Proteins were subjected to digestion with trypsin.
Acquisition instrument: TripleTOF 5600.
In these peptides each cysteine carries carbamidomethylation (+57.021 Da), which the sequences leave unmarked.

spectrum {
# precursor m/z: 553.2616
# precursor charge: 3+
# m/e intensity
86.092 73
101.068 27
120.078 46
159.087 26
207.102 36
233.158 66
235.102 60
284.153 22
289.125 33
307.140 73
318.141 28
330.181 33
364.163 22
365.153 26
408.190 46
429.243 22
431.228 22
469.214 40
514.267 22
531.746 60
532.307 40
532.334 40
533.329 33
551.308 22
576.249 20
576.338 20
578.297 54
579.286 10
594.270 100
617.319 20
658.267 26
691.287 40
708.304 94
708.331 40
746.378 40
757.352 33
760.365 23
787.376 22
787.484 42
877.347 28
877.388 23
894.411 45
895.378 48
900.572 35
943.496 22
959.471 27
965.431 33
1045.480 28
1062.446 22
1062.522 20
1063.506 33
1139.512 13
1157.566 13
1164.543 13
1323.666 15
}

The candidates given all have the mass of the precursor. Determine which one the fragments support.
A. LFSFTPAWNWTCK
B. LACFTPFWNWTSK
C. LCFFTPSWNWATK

The answer is A. b and y ions matched in the spectrum: 6 for A, 0 for B and 0 for C.

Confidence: confident
What each peak is: 307.14 = y(2) | 408.19 = y(3) | 594.27 = y(4) | 708.30 = y(5) | 965.43 = y(7) | 531.75 = y(8)^2+ | 576.25 = y(4)-H2O | 289.13 = y(4)-NH3^2+ | 691.29 = y(5)-NH3 | 330.18 = b(3)-H2O | 578.30 = b(5)-H2O | 746.38 = b(7)-H2O